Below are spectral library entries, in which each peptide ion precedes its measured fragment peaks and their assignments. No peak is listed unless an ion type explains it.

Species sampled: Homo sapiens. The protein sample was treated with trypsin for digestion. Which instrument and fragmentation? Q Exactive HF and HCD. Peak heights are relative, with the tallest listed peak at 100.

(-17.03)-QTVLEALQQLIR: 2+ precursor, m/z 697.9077
<peaks>
175.12 / 29 y1;
185.16 / 4 int(VL-CO);
213.16 / 4 int(VL);
215.14 / 6 int(LE-CO);
242.15 / 2 int(LQ);
243.13 / 29 int(LE);
284.16 / 3 a3;
288.20 / 20 y2;
294.14 / 17 b3-H2O;
312.16 / 14 b3;
314.17 / 15 int(LEA);
342.20 / 4 int(VLE);
397.25 / 20 a4;
401.29 / 11 y3;
425.24 / 30 b4;
529.35 / 25 y4;
554.28 / 25 b5;
607.31 / 2 b6-H2O;
625.32 / 18 b6;
640.38 / 5 y5-NH3;
657.41 / 44 y5;
738.40 / 3 b7;
770.49 / 50 y6;
824.50 / 5 y7-NH3;
841.53 / 100 y7;
952.56 / 7 y8-H2O;
953.54 / 4 y8-NH3;
970.57 / 65 y8;
1083.66 / 11 y9;
1107.60 / 3 b10
</peaks>
Est. probability: 0.99

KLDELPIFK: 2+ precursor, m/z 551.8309
<peaks>
84.05 / 12 Imm-E-H2O;
84.08 / 37 Imm-K-NH3;
86.10 / 100 Imm-L/I;
88.04 / 4 Imm-D;
102.06 / 10 Imm-E;
120.08 / 42 Imm-F;
129.10 / 47 y1-H2O;
130.09 / 9 y1-NH3;
147.11 / 17 y1;
201.12 / 5 int(LD-CO);
229.12 / 3 int(LD);
294.18 / 9 y2;
504.32 / 8 y4;
599.35 / 3 b5;
861.47 / 6 y7;
974.56 / 4 y8
</peaks>
Est. probability: 0.99